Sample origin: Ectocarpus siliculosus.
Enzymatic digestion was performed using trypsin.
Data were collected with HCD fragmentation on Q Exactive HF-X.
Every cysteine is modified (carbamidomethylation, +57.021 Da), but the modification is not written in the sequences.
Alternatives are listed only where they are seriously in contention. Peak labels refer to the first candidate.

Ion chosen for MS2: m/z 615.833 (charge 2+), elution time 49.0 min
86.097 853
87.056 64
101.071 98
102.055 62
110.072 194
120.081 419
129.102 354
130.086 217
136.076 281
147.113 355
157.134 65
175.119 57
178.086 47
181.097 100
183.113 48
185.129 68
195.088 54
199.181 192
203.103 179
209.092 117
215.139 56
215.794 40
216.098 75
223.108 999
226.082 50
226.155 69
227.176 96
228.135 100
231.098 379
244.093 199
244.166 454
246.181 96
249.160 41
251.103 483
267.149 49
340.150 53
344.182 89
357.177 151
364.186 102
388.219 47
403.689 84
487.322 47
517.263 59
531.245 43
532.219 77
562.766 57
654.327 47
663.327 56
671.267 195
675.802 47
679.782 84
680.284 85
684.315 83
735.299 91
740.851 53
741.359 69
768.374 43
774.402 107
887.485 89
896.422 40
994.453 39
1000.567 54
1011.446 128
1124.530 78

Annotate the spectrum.
y1 147.113; y2 244.166; y7 774.402; y8 887.485; y9 1000.567; b2 231.098; b3 344.182; y1-H2O 129.102; y1-NH3 130.086; y2-H2O 226.155; a2 203.103; immonium L/I 86.097; immonium N 87.056; immonium E 102.055

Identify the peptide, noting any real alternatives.
TEIITNSLDPK, probability 99%
Looks chimeric with: SYILNELDQNHEGSPK/3 at m/z 615.30, with b2 251.103; b3 364.186; y4 388.219; y5 517.263; y8 896.422; y9 1011.446; y10 1124.530